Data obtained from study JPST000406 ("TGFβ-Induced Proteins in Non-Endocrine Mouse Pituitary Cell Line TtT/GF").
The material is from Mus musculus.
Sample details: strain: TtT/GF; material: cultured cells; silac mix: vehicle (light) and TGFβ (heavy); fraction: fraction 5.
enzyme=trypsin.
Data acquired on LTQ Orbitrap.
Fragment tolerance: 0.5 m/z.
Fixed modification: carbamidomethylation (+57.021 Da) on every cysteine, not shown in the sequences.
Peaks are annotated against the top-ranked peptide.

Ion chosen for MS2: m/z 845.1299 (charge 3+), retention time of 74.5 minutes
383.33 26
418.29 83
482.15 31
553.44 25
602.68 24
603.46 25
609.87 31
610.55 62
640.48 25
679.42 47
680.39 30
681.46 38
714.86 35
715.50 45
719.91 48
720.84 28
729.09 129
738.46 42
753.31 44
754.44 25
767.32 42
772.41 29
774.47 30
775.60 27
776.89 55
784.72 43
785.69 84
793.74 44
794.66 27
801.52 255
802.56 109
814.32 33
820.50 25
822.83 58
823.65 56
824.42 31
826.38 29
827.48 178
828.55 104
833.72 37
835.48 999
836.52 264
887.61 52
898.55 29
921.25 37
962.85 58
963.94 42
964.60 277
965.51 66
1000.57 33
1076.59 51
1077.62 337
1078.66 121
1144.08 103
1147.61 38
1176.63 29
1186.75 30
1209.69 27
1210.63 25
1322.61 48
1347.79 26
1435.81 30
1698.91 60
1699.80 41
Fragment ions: 383.33 (y3+), 553.44 (y5+), 610.55 (y6+), 681.46 (y7+), 738.46 (y8+), 835.48 (y9+), 418.29 (y9++), 964.60 (y10+), 1077.62 (y11+), 1176.63 (y12+), 1347.79 (y14+), 1144.08 (y23++), 715.50 (b6+), 772.41 (b7+), 887.61 (b8+), 1000.57 (b9+), 1186.75 (b11+), 679.42 (b13++), 729.09 (b14++), 785.69 (b15++), 1698.91 (b16+), 898.55 (b17++), 801.52 (y24-H2O+++), 836.52 (y9+ 13C), 965.51 (y10+ 13C), 1078.66 (y11+ 13C), 1699.80 (b16+ 13C)
Likeliest peptide: LK[+6.0201]PEQLGDISVGNVLEPGAGAVMAR[+6.0201] (0.99)
Formula: C97[13C]12H185N31O35S
Theoretical neutral mass: 2532.3773 Da
Mass error: -3.7 ppm
Backbone bonds with an ion: 15 of 24
Protein's organism: Mus musculus